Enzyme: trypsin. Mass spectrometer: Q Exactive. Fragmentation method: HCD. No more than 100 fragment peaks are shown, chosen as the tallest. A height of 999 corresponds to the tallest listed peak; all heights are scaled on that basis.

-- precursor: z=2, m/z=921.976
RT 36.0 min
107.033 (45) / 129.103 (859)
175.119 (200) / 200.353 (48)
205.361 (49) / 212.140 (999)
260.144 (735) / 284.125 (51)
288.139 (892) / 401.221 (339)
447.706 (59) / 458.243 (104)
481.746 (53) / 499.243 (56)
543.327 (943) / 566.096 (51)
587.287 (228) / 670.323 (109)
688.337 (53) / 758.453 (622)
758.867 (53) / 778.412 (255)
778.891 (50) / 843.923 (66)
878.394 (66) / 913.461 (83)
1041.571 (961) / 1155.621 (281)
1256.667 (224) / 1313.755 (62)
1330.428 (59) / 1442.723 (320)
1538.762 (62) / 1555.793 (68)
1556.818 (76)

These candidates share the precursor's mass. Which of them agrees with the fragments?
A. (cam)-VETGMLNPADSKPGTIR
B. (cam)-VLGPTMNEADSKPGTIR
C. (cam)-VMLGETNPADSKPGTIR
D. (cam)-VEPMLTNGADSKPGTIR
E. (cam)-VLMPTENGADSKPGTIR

C, i.e. (cam)-VMLGETNPADSKPGTIR.

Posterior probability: 85%
Peaks accounted for:
129.103 → a1
175.119 → y1
260.144 → a2
284.125 → internal PAD
288.139 → b2
401.221 → b3
458.243 → b4
543.327 → y5
587.287 → b5
670.323 → b6-H2O
688.337 → b6
758.453 → y7
778.412 → y15 2+
843.923 → y16 2+
913.461 → precursor-NH3 2+
1041.571 → y10
1155.621 → y11
1256.667 → y12
1442.723 → y14
1538.762 → y15-NH3
1555.793 → y15